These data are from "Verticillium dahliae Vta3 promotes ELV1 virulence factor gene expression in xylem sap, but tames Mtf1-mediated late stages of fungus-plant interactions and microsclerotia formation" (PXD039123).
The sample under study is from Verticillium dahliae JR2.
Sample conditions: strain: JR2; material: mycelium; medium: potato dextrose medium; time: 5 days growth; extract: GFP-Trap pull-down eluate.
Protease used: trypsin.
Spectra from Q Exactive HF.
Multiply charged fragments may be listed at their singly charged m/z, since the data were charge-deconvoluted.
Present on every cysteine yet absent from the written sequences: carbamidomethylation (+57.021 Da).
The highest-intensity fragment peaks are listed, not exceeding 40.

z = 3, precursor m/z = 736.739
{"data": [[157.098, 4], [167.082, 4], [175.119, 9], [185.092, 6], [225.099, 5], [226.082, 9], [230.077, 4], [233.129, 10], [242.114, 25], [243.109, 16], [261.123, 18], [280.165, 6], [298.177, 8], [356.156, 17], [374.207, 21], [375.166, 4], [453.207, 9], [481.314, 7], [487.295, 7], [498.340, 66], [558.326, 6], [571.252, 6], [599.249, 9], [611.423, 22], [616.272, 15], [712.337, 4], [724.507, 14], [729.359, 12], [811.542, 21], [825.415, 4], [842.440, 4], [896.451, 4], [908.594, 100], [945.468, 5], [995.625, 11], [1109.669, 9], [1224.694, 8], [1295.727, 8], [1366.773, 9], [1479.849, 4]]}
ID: (+42.01)-AQNPYLLAADNSPSLLPLLR [0.99]
Mods: acetylation on the N-terminus
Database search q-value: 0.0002
Organism: Verticillium dahliae
Neutral mass: 2207.195 Da
Assigned peaks: 157.098 int SP-CO, 167.082 int SP-H2O, 175.119 y1+, 185.092 int SP, 230.077 int DN, 233.129 int PY-CO, 242.114 b2+, 243.109 int QN, 261.123 int PY, 280.165 int PSL-H2O, 298.177 int PSL, 356.156 b3+, 374.207 int PYL, 375.166 int NPY, 453.207 b4+, 481.314 y4-NH3+, 487.295 int PYLL, 498.340 y4+, 558.326 int PYLLA, 599.249 b5-NH3+, 611.423 y5+, 616.272 b5+, 712.337 b6-NH3+, 724.507 y6+, 729.359 b6+, 811.542 y7+, 825.415 b7-NH3+, 842.440 b7+, 896.451 b8-NH3+, 908.594 y8+, 995.625 y9+, 1109.669 y10+, 1224.694 y11+, 1295.727 y12+, 1366.773 y13+, 1479.849 y14+